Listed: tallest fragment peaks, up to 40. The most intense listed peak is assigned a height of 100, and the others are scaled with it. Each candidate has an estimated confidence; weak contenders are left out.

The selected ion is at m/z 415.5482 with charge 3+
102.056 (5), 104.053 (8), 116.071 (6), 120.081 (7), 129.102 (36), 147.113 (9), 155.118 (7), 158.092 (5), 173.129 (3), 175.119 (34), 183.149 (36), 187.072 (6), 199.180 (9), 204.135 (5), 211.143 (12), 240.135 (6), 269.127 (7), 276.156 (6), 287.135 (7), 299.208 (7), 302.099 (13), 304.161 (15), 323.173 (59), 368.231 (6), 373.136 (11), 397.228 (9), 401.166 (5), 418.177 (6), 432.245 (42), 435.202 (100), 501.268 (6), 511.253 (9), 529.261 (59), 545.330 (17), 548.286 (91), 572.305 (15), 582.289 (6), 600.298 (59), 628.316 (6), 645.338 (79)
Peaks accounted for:
102.06 immonium E
104.05 immonium M
158.09 y_1-NH3
175.12 y_1
187.07 internal-AD
211.14 b_2-NH3
287.14 y_2-NH3
299.21 b_3
302.10 internal-ADD
304.16 y_2
323.17 y_5^2
373.14 internal-ADDA
401.17 internal-VADD
418.18 y_3-NH3
435.20 y_3
501.27 a_5
511.25 b_5-H2O
529.26 b_5
548.29 y_4
572.31 a_6
582.29 b_6-H2O
600.30 b_6
628.32 y_5-NH3
645.34 y_5
Candidate sequences:
  KVADDAPLMER (high, 99%)
Formula: C52H89N15O18S
Explained intensity: 75%
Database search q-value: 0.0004

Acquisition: Digestion protease: trypsin. The instrument was Q Exactive.